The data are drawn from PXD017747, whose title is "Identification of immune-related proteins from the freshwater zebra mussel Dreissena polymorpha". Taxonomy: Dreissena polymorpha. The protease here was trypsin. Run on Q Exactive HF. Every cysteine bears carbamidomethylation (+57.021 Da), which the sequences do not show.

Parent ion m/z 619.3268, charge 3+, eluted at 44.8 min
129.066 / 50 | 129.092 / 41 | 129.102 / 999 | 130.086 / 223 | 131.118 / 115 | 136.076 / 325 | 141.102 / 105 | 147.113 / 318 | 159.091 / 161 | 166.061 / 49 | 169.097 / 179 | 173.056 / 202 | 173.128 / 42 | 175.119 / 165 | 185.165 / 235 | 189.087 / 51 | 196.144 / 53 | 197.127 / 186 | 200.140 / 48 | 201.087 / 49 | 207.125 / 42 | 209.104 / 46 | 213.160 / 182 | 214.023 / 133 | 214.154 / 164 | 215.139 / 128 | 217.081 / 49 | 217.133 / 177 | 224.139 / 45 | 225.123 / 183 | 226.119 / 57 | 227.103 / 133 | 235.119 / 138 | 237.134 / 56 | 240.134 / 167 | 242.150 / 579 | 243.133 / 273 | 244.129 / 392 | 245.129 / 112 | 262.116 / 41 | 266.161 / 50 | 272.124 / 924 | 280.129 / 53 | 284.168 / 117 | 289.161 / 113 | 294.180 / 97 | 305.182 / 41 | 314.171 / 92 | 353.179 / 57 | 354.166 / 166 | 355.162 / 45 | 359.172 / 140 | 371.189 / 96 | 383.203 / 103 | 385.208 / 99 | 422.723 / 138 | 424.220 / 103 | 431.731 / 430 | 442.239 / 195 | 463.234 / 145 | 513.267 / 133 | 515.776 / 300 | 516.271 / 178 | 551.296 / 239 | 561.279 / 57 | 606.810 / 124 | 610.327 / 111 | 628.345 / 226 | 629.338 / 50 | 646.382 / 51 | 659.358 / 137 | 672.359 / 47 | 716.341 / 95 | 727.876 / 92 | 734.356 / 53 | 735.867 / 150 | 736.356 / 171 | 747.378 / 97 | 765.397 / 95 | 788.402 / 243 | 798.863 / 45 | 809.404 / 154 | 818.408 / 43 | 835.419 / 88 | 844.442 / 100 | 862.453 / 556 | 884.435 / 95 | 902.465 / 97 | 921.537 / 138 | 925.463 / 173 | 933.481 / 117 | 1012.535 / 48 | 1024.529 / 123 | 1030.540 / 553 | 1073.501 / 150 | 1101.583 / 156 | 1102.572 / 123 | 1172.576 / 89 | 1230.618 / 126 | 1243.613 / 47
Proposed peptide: DGVLQIEAPAPHSVSAHK (prob. 0.99)
Elemental formula: C81H130N24O26; Monoisotopic mass: 1854.9588 Da; Share of listed intensity explained: 65%; Source protein: SHSP domain-containing protein (DPMN_013538, A0A9D4S2L9); Protein positions: 147-164; Precursor neutral mass: 1854.959 Da; Order not shown by the fragments: D1-G2, S13-V14, S15-A16
Ions assigned:
  147.113 y1
  284.168 y2
  442.239 y4
  628.345 y6
  765.397 y7
  383.203 y7 2+
  862.453 y8
  431.731 y8 2+
  933.481 y9
  1030.540 y10
  515.776 y10 2+
  1101.583 y11
  551.296 y11 2+
  1230.618 y12
  672.359 y13 2+
  173.056 b2
  272.124 b3
  385.208 b4
  513.267 b5
  129.102 y1-H2O
  130.086 y1-NH3
  266.161 y2-H2O
  610.327 y6-H2O
  747.378 y7-H2O
  844.442 y8-H2O
  422.723 y8-H2O 2+
  1012.535 y10-H2O
  606.810 y12-H2O 2+
  727.876 y14-NH3 2+
  809.404 b8-NH3
  244.129 a3
  141.102 int(AP-CO)
  169.097 int(AP)
  185.165 int(VL-CO)
  201.087 int(EA)
  207.125 int(PH-CO)
  209.104 int(AH)
  213.160 int(VL)
  214.154 int(LQ-CO)
  215.139 int(IE-CO)
  225.123 int(IE-H2O)
  235.119 int(PH)
  240.134 int(APA)
  242.150 int(LQ)
  243.133 int(IE)
  314.171 int(IEA)
  353.179 int(QIE-H2O)
  371.189 int(QIE)
Likely co-fragmented peptide: GSPFNIAVGDKEMAHASK [z=3] - y3 305.182, y10 1073.501, y11 1172.576, y12 1243.613